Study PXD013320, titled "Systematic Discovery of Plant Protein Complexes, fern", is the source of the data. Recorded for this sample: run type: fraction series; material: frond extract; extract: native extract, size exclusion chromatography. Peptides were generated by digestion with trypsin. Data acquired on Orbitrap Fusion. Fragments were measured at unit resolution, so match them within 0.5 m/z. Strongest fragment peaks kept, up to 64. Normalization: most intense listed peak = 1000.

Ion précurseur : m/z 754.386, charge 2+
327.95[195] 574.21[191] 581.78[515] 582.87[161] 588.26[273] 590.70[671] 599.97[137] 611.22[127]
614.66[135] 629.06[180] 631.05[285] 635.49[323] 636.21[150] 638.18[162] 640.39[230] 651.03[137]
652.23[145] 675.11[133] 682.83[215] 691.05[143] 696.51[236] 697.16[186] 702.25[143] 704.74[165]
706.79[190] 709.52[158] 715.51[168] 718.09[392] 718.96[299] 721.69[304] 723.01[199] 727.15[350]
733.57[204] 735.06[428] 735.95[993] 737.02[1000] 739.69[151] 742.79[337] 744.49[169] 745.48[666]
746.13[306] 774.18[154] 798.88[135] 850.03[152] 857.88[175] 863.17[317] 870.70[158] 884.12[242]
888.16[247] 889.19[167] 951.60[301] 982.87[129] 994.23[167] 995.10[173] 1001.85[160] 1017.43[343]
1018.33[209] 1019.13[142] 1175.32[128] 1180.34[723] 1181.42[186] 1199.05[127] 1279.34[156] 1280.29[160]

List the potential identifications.
DLVYENEAGEIKK [confident, 99%]

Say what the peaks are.
y10 (1180.34), y10++ (590.70), parent-H2O++ (745.48), y9 (1017.43), b7 (863.17), parent-NH3++ (746.13), y8 (888.16), y11++ (640.39), y9 iso1 (1018.33), b3 (327.95), y5 (574.21), y10 iso1 (1181.42), y8 iso1 (889.19), y11 (1279.34), y7 (774.18)

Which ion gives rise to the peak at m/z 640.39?
The peak at m/z 640.39 is y11++: the last 11 residues (VYENEAGEIKK), charge 2+.

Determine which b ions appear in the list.
b3 and b7.

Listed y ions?
y5, y7, y8, y9, y10 and y11.

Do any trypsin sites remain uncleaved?
The missed-cleavage count is 1, with no cut after K12.